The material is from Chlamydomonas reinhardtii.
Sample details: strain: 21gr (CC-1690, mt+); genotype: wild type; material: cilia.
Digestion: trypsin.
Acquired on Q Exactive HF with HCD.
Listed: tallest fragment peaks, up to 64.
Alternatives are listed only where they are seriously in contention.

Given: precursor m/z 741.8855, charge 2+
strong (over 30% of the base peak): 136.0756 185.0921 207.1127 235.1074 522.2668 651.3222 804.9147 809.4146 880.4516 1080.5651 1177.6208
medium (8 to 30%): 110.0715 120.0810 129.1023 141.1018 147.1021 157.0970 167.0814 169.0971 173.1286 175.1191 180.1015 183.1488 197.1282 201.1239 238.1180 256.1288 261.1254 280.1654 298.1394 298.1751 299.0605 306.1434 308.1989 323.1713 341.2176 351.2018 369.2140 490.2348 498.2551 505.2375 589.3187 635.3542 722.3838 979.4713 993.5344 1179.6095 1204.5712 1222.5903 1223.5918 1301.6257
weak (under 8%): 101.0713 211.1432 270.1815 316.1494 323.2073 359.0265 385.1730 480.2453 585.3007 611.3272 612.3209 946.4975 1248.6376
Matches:
- YAAPSIASSLPSYR [almost certain]
Mods: none
Formula: C67H103N17O21
Calculated mass: 1481.7514 Da
Precursor mass error: +3.4 ppm
Bonds covered: 10 of 13
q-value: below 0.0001
Species: Chlamydomonas reinhardtii
Identified fragments: y1+ = 175.1191 | y4+ = 522.2668 | y5+ = 635.3542 | y6+ = 722.3838 | y7+ = 809.4146 | y8+ = 880.4516 | y9+ = 993.5344 | y10+ = 1080.5651 | y11+ = 1177.6208 | y11++ = 589.3187 | b2+ = 235.1074 | b3+ = 306.1434 | b5+ = 490.2348 | y4-NH3+ = 505.2375 | b6-H2O+ = 585.3007 | a2+ = 207.1127 | int(AP-CO) = 141.1018 | int(PS-CO) = 157.0970 | int(PS-H2O) = 167.0814 | int(AP) = 169.0971 | int(SI-CO) = 173.1286 | int(LP-CO) = 183.1488 | int(PS) = 185.0921 | int(SI) = 201.1239 | int(LP) = 211.1432 | int(APS-H2O) = 238.1180 | int(APS) = 256.1288 | int(PSI-H2O) = 280.1654 | int(PSI) = 298.1751 | int(APSI) = 369.2140 | imm. Y = 136.0756